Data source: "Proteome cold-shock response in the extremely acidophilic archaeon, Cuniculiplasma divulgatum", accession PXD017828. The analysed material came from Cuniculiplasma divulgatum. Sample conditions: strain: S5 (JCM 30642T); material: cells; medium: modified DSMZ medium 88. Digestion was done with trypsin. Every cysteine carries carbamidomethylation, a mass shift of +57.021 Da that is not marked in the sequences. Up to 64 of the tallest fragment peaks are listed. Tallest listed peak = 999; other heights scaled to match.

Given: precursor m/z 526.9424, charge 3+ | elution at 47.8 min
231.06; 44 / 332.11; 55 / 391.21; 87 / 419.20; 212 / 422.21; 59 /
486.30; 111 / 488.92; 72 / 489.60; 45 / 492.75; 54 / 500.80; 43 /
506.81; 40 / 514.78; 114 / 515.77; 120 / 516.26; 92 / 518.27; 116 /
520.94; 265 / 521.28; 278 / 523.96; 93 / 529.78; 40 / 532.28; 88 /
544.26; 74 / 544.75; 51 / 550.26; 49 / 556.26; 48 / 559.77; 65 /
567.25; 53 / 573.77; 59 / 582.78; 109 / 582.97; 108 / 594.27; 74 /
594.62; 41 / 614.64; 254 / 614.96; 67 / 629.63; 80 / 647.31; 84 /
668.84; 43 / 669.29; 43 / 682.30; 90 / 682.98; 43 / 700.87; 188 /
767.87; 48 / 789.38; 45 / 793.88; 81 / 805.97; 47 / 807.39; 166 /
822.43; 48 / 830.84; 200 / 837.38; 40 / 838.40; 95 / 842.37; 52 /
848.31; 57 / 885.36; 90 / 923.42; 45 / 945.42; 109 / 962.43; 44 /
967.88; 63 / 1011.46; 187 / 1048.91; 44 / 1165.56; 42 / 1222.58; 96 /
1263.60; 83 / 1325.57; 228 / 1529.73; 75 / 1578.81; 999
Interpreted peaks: precursor 1578.81, precursor-17^3+ 521.28, precursor-18^3+ 520.94, b4-18 419.20, b5-18 518.27, y4 486.30, b12 1222.58, b6-18 647.31, b9 923.42, b10-18 962.43, y13^2+ 668.84
Proposed sequence: EIGHVENGSGIEIPK
Posterior probability: 0.90
Mods: none
Molecular formula: C68H111N19O24
Error: +0.3 ppm
Bond coverage: 4 of 14
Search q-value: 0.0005
Source protein: Phosphoribosylformylglycinamidine cyclo-ligase (CPM_0274, A0A1N5SPS8)
Organism: Cuniculiplasma divulgatum